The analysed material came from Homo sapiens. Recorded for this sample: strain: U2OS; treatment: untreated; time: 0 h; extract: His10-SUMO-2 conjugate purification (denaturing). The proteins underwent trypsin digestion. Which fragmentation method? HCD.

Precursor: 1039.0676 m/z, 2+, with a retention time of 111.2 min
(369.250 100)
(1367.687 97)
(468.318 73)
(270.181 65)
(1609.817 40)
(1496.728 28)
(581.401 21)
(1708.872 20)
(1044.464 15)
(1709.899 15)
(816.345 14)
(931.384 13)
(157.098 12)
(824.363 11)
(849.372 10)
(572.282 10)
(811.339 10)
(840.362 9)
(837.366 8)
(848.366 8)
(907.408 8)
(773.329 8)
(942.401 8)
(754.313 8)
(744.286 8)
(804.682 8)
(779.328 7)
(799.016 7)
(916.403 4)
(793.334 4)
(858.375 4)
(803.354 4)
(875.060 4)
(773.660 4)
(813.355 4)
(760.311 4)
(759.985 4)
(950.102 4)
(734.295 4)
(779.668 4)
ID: [Carbamyl]-ILVVIEPLLIDEDYYAR
Est. probability: 0.99
Mass error: +3.1 ppm | Matched intensity: 73% | Bond coverage: 10 of 16 | Residues whose order the peaks leave open: P7-L9, E12-D13, Y14-R17
Fragment annotation:
b1	157.10
b2	270.18
b3	369.25
b4	468.32
y4	572.28
b5	581.40
y6	816.35
y7	931.38
y8	1044.46
y11	1367.69
y12	1496.73
y13	1609.82
y14	1708.87